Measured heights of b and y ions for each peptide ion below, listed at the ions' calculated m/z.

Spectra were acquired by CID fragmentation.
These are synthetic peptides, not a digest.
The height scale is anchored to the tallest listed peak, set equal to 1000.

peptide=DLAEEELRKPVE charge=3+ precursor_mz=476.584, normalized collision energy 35
  148.0604 [77] = y1
  229.1183 [183] = b2
  247.1288 [13] = y2
  300.1554 [138] = b3
  344.1816 [201] = y3
  371.2345 [34] = y6 2+
  429.1980 [15] = b4
  500.2771 [69] = y8 2+
  542.7853 [11] = b9 2+
  564.7984 [329] = y9 2+
  591.3117 [43] = b10 2+
  600.3170 [1000] = y10 2+
  628.3777 [4] = y5
  640.8459 [30] = b11 2+
  656.8590 [29] = y11 2+
  687.2832 [7] = b6
  741.4617 [9] = y6
  870.5043 [1] = y7
  956.4683 [1] = b8

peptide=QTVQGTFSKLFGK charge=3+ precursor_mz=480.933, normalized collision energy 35
  147.1128 [13] = y1
  176.1050 [2] = y3 2+
  204.1343 [18] = y2
  230.1135 [23] = b2
  232.6470 [2] = y4 2+
  296.6945 [16] = y5 2+
  329.1819 [57] = b3
  340.2105 [40] = y6 2+
  351.2027 [41] = y3
  413.7447 [160] = y7 2+
  457.2405 [64] = b4
  464.2686 [176] = y8 2+
  464.2867 [176] = y4
  489.2562 [1] = b9 2+
  492.7793 [1000] = y9 2+
  514.2620 [8] = b5
  556.8086 [319] = y10 2+
  592.3817 [26] = y5
  606.3428 [298] = y11 2+
  615.3097 [12] = b6
  619.3324 [5] = b11 2+
  647.8431 [78] = b12 2+
  656.8666 [60] = y12 2+
  679.4138 [44] = y6
  826.4822 [40] = y7
  849.4101 [1] = b8
  927.5298 [2] = y8
  984.5513 [4] = y9

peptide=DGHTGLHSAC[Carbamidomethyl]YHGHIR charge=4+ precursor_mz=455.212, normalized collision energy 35
  142.4255 [1] = y3 3+
  173.0557 [27] = b2
  175.1190 [87] = y1
  206.0848 [4] = b4 2+
  207.1190 [12] = y5 3+
  213.1346 [58] = y3 2+
  240.1138 [22] = b7 3+
  241.6453 [119] = y4 2+
  261.4734 [13] = y6 3+
  269.1244 [24] = b8 3+
  288.2030 [66] = y2
  310.1146 [174] = b3
  310.1748 [174] = y5 2+
  314.8170 [28] = y7 3+
  346.1470 [260] = b10 3+
  359.6670 [227] = b7 2+
  367.5067 [29] = y9 3+
  391.7065 [103] = y6 2+
  400.5015 [62] = b11 3+
  403.1830 [248] = b8 2+
  411.1623 [156] = b4
  413.1930 [386] = y10 3+
  425.2619 [276] = y3
  450.8877 [23] = y11 3+
  465.1949 [52] = b13 3+
  468.1837 [25] = b5
  469.8948 [61] = y12 3+
  471.7218 [114] = y7 2+
  482.2834 [397] = y4
  503.5774 [510] = y13 3+
  507.2403 [215] = y8 2+
  510.8812 [94] = b14 3+
  518.7169 [73] = b10 2+
  549.2637 [158] = y14 3+
  550.7563 [1000] = y9 2+
  568.2708 [213] = y15 3+
  581.2678 [232] = b6
  600.2485 [58] = b11 2+
  619.2858 [203] = y10 2+
  619.3423 [203] = y5
  675.8278 [11] = y11 2+
  697.2888 [20] = b13 2+
  704.3386 [45] = y12 2+
  718.3267 [22] = b7
  765.8182 [14] = b14 2+
  782.4056 [25] = y6
  822.3602 [2] = b15 2+
  823.3918 [9] = y14 2+
  851.9026 [1] = y15 2+
  942.4363 [12] = y7
  1036.4265 [3] = b10
  1199.4899 [4] = b11

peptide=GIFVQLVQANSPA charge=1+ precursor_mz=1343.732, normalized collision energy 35
  388.1827 [1] = y4
  417.2496 [6] = b4
  459.2198 [1] = y5
  545.3082 [9] = b5
  587.2784 [58] = y6
  658.3923 [49] = b6
  686.3468 [19] = y7
  757.4607 [158] = b7
  799.4308 [15] = y8
  885.5193 [106] = b8
  927.4894 [13] = y9
  956.5564 [326] = b9
  1026.5579 [13] = y10
  1070.5994 [143] = b10
  1157.6313 [1000] = b11
  1173.6262 [5] = y11
  1254.6841 [23] = b12
  1286.7103 [3] = y12

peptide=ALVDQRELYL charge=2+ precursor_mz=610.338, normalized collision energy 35
  185.1284 [32] = b2
  284.1969 [46] = b3
  295.1652 [394] = y2
  342.1954 [1] = b6 2+
  347.2001 [1] = y5 2+
  399.2238 [39] = b4
  406.7167 [10] = b7 2+
  408.2493 [23] = y3
  411.2294 [1] = y6 2+
  463.2587 [95] = b8 2+
  468.7429 [1] = y7 2+
  518.2771 [191] = y8 2+
  527.2824 [32] = b5
  537.2919 [22] = y4
  544.7904 [1000] = b9 2+
  574.8192 [18] = y9 2+
  683.3835 [56] = b6
  693.3930 [52] = y5
  812.4261 [69] = b7
  821.4516 [75] = y6
  925.5101 [744] = b8
  936.4785 [199] = y7
  1035.5470 [118] = y8
  1088.5735 [85] = b9
  1148.6310 [1] = y9

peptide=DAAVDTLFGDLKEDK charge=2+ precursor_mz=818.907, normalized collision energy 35
  258.1085 [122] = b3
  262.1397 [59] = y2
  357.1768 [102] = b4
  391.1823 [73] = y3
  402.7085 [12] = y7 2+
  472.2038 [68] = b5
  476.2427 [14] = y8 2+
  519.2773 [98] = y4
  573.2515 [97] = b6
  583.3086 [97] = y10 2+
  632.3614 [363] = y5
  640.8221 [137] = y11 2+
  686.3356 [120] = b7
  688.3406 [28] = b13 2+
  690.3563 [383] = y12 2+
  725.8748 [227] = y13 2+
  745.8541 [38] = b14 2+
  747.3883 [127] = y6
  761.3934 [356] = y14 2+
  804.4098 [594] = y7
  833.4039 [71] = b8
  890.4254 [32] = b9
  951.4782 [1000] = y8
  1005.4524 [78] = b10
  1064.5623 [309] = y9
  1118.5364 [77] = b11
  1165.6100 [426] = y10
  1246.6313 [22] = b12
  1280.6368 [720] = y11
  1375.6740 [170] = b13
  1379.7053 [107] = y12
  1450.7424 [24] = y13
  1490.7009 [141] = b14

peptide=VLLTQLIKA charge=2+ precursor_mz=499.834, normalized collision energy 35
  213.1598 [317] = b2
  218.1499 [363] = y2
  326.2438 [87] = b3
  331.2340 [94] = y3
  337.2158 [2] = y6 2+
  393.7578 [68] = y7 2+
  427.2915 [47] = b4
  444.3181 [56] = y4
  450.2999 [38] = y8 2+
  455.3102 [912] = b8 2+
  555.3501 [76] = b5
  572.3766 [43] = y5
  668.4341 [175] = b6
  673.4243 [240] = y6
  781.5182 [1000] = b7
  786.5084 [770] = y7
  899.5924 [18] = y8
  909.6132 [26] = b8

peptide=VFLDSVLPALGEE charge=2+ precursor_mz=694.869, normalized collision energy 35
  247.1441 [20] = b2
  277.1030 [21] = y2
  334.1245 [58] = y3
  360.2282 [54] = b3
  447.2086 [72] = y4
  475.2551 [45] = b4
  518.2457 [8] = y5
  562.2871 [44] = b5
  615.2985 [1000] = y6
  661.3555 [270] = b6
  728.3825 [331] = y7
  774.4396 [745] = b7
  827.4509 [63] = y8
  871.4924 [29] = b8
  914.4829 [28] = y9
  942.5295 [121] = b9
  1029.5099 [222] = y10
  1055.6135 [161] = b10
  1112.6350 [29] = b11
  1142.5940 [13] = y11
  1241.6776 [112] = b12
  1289.6624 [5] = y12